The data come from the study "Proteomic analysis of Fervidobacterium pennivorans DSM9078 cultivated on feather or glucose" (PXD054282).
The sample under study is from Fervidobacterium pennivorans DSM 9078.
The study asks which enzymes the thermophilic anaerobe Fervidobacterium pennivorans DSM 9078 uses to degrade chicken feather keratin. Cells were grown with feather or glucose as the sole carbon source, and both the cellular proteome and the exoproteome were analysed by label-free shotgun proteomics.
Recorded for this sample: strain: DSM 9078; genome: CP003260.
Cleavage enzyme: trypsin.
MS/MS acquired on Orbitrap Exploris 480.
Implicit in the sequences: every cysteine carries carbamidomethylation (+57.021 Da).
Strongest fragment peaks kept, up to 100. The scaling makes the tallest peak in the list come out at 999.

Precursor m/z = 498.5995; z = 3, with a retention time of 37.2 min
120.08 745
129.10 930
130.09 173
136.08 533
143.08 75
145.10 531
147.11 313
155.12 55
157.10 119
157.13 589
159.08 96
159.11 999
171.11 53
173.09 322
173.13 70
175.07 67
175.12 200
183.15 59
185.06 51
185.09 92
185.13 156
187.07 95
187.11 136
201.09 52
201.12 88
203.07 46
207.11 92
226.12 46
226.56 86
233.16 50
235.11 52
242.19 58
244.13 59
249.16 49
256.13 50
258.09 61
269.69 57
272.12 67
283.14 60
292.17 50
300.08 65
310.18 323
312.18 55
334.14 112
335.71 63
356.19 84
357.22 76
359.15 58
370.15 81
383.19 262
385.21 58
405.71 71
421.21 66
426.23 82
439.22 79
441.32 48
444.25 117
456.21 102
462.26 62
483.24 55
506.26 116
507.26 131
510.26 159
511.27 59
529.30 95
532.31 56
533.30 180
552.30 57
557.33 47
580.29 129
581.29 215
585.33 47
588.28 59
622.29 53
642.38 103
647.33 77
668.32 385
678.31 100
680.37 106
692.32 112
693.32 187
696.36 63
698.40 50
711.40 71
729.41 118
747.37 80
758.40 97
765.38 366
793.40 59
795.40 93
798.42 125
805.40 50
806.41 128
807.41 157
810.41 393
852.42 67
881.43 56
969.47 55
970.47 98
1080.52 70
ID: TAIKDLSPSAAEYK [near certain]
Monoisotopic mass: 1492.7773 Da
Mass error: -0.4 ppm
Intensity explained: 42%
Bond coverage: 11 of 13
Protein: S-layer protein (Ferpe_0779, H9UBK3)
Location: 29-42
Organism: Fervidobacterium pennivorans
Precursor neutral mass: 1492.777 Da
Residues the ladder does not order: T1-A2, I3-K4
Assigned peaks: 129.10 y1-H2O, 130.09 y1-NH3, 136.08 imm(Y), 145.10 a2, 147.11 y1, 173.09 b2, 256.13 int(PSA), 272.12 int(SPS), 292.17 y2-H2O, 310.18 y2, 357.22 int(IKD), 359.15 int(SAAE), 383.19 y7++, 385.21 int(LSPS), 421.21 y3-H2O, 439.22 y3, 444.25 int(KDLS), 456.21 int(PSAAE), 510.26 y4, 529.30 b5, 581.29 y5, 642.38 b6, 668.32 y6, 711.40 b7-H2O, 729.41 b7, 747.37 y7-H2O, 765.38 y7, 852.42 y8, 1080.52 y10